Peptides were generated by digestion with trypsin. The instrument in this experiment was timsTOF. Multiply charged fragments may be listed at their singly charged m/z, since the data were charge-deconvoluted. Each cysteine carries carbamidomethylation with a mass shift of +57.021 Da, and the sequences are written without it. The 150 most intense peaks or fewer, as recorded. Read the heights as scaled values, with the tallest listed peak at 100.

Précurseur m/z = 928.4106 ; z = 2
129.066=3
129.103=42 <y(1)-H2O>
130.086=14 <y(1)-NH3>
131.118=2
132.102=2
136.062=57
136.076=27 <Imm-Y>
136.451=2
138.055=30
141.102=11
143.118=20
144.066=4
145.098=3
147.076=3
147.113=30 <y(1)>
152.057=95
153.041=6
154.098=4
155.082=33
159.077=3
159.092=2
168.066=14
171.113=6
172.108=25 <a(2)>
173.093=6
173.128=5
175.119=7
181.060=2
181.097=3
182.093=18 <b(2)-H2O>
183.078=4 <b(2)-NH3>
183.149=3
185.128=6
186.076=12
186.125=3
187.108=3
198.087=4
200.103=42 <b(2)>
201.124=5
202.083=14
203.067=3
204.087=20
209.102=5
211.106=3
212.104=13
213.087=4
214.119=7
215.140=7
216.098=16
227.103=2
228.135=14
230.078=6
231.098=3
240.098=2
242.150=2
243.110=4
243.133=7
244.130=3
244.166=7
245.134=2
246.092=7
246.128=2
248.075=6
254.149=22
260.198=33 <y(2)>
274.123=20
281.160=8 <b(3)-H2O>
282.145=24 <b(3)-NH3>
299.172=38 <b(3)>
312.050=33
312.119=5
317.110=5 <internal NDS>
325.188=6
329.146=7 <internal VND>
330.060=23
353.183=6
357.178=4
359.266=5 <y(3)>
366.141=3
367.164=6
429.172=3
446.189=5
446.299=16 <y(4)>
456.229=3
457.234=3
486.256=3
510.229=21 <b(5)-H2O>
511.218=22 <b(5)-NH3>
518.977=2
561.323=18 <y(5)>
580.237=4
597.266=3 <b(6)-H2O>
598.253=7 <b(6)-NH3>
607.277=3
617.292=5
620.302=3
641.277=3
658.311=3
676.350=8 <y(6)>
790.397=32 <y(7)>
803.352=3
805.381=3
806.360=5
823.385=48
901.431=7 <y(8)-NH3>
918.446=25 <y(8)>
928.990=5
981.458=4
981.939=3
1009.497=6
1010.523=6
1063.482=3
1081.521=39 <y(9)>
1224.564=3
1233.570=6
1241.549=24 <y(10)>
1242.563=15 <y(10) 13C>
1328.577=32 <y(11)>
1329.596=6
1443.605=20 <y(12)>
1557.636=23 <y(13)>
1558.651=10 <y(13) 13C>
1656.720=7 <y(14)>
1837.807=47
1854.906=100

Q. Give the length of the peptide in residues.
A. 16 residues long.

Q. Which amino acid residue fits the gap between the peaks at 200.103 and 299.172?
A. The observed gap, 99.069, agrees with the residue mass of valine (V), 99.068.

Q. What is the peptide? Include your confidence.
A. QAVNDSCYQNDDSVLK (prob. 0.99)

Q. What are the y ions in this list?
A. y1, y2, y3, y4, y5, y6, y7, y8, y9, y10, y11, y12, y13 and y14.

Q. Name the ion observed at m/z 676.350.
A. Ion: y(6). m/z: 676.350. Corresponds to the last 6 residues (DDSVLK), charge 1+.

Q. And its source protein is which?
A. Importin-5 (Ipo5, Q8BKC5), residues 223 to 238.